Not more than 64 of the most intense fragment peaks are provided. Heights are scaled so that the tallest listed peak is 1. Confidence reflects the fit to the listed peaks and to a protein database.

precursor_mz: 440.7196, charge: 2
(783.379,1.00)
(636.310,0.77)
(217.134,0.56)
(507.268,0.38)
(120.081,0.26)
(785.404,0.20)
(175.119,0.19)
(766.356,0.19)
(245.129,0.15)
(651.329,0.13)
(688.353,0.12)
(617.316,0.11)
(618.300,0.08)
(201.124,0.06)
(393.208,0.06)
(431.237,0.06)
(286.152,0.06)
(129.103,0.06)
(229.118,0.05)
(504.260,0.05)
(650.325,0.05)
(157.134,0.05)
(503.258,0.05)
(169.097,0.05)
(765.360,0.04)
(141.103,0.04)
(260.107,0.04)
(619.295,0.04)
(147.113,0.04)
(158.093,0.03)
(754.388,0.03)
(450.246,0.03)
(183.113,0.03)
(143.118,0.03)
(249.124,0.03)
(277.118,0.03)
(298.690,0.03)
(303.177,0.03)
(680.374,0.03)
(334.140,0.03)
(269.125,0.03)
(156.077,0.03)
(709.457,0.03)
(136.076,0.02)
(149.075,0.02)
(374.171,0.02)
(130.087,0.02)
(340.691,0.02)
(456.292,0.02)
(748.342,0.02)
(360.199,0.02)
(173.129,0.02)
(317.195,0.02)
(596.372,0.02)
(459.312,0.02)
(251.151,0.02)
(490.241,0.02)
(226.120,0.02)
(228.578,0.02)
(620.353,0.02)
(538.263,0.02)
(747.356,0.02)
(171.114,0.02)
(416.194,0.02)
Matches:
* PFEGFQR (confidence 99%)
Modified residues: none | Molecular formula: C41H57N11O11 | Calculated mass: 879.4239 Da | Precursor error: +0.8 ppm | Matched intensity: 67% | Bonds covered: 6 of 6 | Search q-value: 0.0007 | Taxon: Homo sapiens | Precursor neutral mass: 879.425 Da
Identified fragments: 120.081 (immonium F) | 158.093 (y1-NH3) | 175.119 (y1) | 217.134 (a2) | 245.129 (b2) | 249.124 (int FE-CO) | 277.118 (int FE) | 286.152 (y2-NH3) | 303.177 (y2) | 334.140 (int FEG) | 374.171 (b3) | 450.246 (y3) | 490.241 (y4-NH3) | 507.268 (y4) | 618.300 (y5-H2O) | 636.310 (y5) | 766.356 (y6-NH3) | 783.379 (y6)

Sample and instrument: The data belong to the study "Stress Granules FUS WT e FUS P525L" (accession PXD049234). The sample derives from Homo sapiens. Conditions of this sample: material: stress granule immunoprecipitate; genotype: FUS P525L; treatment: anti-GFP pull-down (GFP-G3BP1); stress: sodium arsenite 0.5 mM. Digestion was done with trypsin. Acquisition: HCD on Orbitrap Exploris 480.